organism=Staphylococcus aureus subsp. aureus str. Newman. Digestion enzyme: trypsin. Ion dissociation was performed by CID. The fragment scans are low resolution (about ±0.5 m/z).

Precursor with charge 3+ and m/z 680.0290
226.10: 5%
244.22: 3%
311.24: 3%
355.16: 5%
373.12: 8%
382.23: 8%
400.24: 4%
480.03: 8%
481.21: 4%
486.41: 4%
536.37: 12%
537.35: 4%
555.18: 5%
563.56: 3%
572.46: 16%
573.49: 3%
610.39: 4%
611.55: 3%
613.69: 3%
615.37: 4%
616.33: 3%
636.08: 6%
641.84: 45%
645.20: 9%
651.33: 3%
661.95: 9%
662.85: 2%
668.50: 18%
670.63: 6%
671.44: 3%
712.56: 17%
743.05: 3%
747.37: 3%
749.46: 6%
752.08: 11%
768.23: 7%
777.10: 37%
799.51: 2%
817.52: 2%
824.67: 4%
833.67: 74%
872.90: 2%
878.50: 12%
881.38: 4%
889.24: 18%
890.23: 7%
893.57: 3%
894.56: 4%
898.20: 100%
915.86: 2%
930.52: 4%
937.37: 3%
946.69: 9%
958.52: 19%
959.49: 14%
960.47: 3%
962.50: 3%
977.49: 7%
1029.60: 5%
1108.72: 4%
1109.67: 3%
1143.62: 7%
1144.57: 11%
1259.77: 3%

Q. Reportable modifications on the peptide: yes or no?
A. Nope.

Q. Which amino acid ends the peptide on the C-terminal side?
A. Lysine (K)

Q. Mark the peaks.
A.
536.37 → y4
651.33 → y5
893.57 → y7
1108.72 → y9
661.95 → y11++
712.56 → y12++
777.10 → y13++
898.20 → y15++
641.84 → y16+++
244.22 → b2
486.41 → b4
615.37 → b5
817.52 → b7
930.52 → b8
1259.77 → b11
752.08 → b13++
946.69 → b16++
226.10 → b2-H2O
833.67 → y14++ or b14++
537.35 → y4 isotope
1109.67 → y9 isotope

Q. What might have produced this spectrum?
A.
  DKEIETTLSQNKDYLIK: almost certain